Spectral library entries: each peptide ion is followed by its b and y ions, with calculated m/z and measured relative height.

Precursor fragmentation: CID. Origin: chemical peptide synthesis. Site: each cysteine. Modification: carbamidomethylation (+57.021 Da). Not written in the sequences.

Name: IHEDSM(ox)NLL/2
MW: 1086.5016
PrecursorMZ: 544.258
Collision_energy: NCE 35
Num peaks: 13
245.186 6 y2
251.150 4 b2
359.229 3 y3
380.193 1 b3
422.169 25 b7^2
478.711 100 b8^2
495.220 7 b4
582.252 3 b5
593.296 1 y5
729.287 11 b6
837.366 1 y7
843.330 64 b7
956.414 25 b8

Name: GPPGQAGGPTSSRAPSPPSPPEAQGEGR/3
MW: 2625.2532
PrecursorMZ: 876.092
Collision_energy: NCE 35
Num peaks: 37
309.156 1 b4
418.204 1 y4
437.214 5 b5
470.728 7 y9^2
508.251 6 b6
565.273 3 b7
611.297 33 y12^2
617.300 5 y6
622.294 3 b8
659.829 1 b15^2
703.345 4 b16^2
751.871 2 b17^2
800.397 1 b18^2
816.908 2 y16^2
820.395 2 b10
843.396 7 y8
860.424 6 y17^2
903.940 6 y18^2
940.448 10 y9
940.966 7 b21^2
954.464 1 y19^2
994.459 2 b12
1002.990 27 y20^2
1005.487 3 b22^2
1027.480 3 y10
1031.501 22 y21^2
1060.012 79 y22^2
1095.530 55 y23^2
1105.035 2 b24^2
1124.533 6 y11
1150.560 3 b13
1159.560 11 y24^2
1188.070 23 y25^2
1198.067 4 b26^2
1221.586 10 y12
1236.597 100 y26^2
1405.682 6 b16

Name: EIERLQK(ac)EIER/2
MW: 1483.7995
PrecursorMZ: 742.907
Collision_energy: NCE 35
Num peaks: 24
243.134 2 b2
304.162 7 y2
372.177 2 b3
385.214 2 b6^2
417.246 37 y3
470.267 5 b7^2
479.272 1 y7^2
528.278 16 b4
534.788 5 b8^2
546.288 15 y4
557.322 81 y8^2
591.330 1 b9^2
621.844 8 y9^2
641.362 7 b5
655.851 3 b10^2
678.386 100 y10^2
716.394 31 y5
769.420 14 b6
844.452 29 y6
939.526 27 b7
957.536 47 y7
1068.568 62 b8
1181.652 24 b9
1310.695 61 b10

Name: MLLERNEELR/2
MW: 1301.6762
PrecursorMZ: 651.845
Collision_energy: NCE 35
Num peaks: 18
245.132 4 b2
288.203 52 y2
358.216 2 b3
408.720 18 y6^2
417.246 11 y3
487.258 2 b4
508.247 2 b8^2
529.783 5 y8^2
546.288 3 y4
564.790 1 b9^2
586.325 2 y9^2
643.360 37 b5
660.331 8 y5
757.403 3 b6
816.432 1 y6
886.445 23 b7
1015.488 100 b8
1128.572 17 b9

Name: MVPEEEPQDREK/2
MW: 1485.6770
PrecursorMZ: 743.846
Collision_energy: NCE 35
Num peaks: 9
432.257 4 y3
515.744 2 y8^2
628.791 100 y10^2
715.297 2 b6
772.395 8 y6
901.437 3 y7
1030.480 2 y8
1055.435 1 b9
1256.575 6 y10

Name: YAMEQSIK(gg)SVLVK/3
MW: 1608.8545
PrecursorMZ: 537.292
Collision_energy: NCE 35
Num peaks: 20
235.108 17 b2
246.181 3 y2
359.265 5 y3
366.148 4 b3
394.255 14 y6^2
450.797 6 y7^2
458.334 3 y4
494.313 6 y8^2
495.191 7 b4
545.366 12 y5
558.343 5 y9^2
623.249 16 b5
688.384 100 y11^2
710.281 4 b6
723.903 26 y12^2
732.382 1 b12^2
787.504 15 y6
823.365 3 b7
900.588 1 y7
987.620 3 y8

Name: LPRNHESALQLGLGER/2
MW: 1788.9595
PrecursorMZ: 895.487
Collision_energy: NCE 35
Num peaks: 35
361.183 6 y3
367.245 12 b3
453.233 6 b8^2
481.288 9 b4
509.775 3 b9^2
531.289 12 y5
573.804 12 b10^2
586.817 9 y11^2
618.347 21 b5
630.346 6 b11^2
644.373 18 y6
655.347 6 y12^2
658.857 3 b12^2
712.368 12 y13^2
715.399 6 b13^2
743.910 6 b14^2
747.390 44 b6
772.431 15 y7
790.419 100 y14^2
808.431 12 b15^2
834.422 15 b7
838.945 15 y15^2
885.515 9 y8
905.459 6 b8
956.552 18 y9
1018.543 9 b9
1043.584 74 y10
1146.601 15 b10
1172.627 12 y11
1259.686 12 b11
1309.686 26 y12
1316.707 6 b12
1423.729 32 y13
1429.791 3 b13
1615.855 29 b15